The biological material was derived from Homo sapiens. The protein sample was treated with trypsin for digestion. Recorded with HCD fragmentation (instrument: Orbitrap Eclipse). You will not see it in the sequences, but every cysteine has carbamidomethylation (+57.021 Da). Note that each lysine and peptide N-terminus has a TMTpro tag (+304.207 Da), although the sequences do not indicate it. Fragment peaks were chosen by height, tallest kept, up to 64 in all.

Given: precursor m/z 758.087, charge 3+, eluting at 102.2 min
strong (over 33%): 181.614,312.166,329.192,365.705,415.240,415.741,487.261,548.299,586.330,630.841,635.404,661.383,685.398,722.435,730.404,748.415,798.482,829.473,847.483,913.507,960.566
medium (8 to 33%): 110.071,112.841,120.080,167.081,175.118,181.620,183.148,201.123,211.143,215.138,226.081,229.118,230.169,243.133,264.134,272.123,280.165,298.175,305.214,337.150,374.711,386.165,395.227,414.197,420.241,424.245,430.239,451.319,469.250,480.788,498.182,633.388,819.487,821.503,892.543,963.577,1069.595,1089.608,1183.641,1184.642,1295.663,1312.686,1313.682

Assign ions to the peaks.
- 847.483: b5
- 730.404: b4-H2O
- 685.398: y7
- 487.261: y5
- 748.415: b4
- 913.507: y9
- 586.330: y6
- 329.192: y3
- 548.299: b2
- 661.383: b3
- 960.566: b6
- 312.166: y3-NH3
- 798.482: y8
- 829.473: b5-H2O
- 420.241: b1
- 1069.595: y11
- 1089.608: b7
- 430.239: y4
- 175.118: y1
- 1184.642: y12 isotope
- 243.133: internal-LE
- 1183.641: y12
- 469.250: y5-H2O
- 201.123: internal-LS
- 272.123: internal-GVD
- 414.197: internal-LENG
- 1295.663: y13-NH3
- 633.388: a3
- 819.487: a5
- 1312.686: y13
- 215.138: internal-LE-CO
- 229.118: internal-DI
- 386.165: internal-NGVD
- 305.214: whole tag

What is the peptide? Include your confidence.
DQLSVLENGVDIVVGTPGR
Assignment confidence: 0.99
Competing matches: nothing close